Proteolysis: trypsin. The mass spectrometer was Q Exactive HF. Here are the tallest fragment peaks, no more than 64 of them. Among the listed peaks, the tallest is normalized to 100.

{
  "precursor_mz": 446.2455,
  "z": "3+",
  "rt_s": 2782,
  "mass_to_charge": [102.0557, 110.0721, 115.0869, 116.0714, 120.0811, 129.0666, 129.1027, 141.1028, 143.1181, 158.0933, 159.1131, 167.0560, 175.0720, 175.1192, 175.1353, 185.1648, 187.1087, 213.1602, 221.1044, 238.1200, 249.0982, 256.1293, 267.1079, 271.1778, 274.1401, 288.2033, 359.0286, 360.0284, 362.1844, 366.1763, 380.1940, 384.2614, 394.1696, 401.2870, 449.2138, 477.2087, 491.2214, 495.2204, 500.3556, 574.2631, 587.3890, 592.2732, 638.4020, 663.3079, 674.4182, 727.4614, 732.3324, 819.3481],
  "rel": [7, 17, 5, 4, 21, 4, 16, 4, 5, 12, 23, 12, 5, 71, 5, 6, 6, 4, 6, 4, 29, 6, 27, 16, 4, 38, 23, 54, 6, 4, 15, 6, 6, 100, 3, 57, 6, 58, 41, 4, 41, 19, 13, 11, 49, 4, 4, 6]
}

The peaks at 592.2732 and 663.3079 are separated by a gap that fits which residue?
The distance between the peaks is 71.0347, which fits the residue mass of alanine (A), 71.0371.

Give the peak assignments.
175.1192 (y1); 288.2033 (y2); 401.2870 (y3); 500.3556 (y4); 587.3890 (y5); 674.4182 (y6); 267.1079 (b2); 380.1940 (b3); 495.2204 (b4); 592.2732 (b5); 663.3079 (b6); 158.0933 (y1-17); 271.1778 (y2-17); 384.2614 (y3-17); 249.0982 (b2-18); 362.1844 (b3-18); 477.2087 (b4-18); 574.2631 (b5-18); 732.3324 (b7-18); 102.0557 (a1); 159.1131 (internal SV-28); 175.0720 (internal SS); 185.1648 (internal VL-28); 187.1087 (internal SV); 213.1602 (internal VL); 238.1200 (internal PAS-18); 256.1293 (internal PAS); 274.1401 (internal SSV); 366.1763 (internal HLD); 110.0721 (immonium H)

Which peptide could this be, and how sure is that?
EHLDPASSVLLR - 99%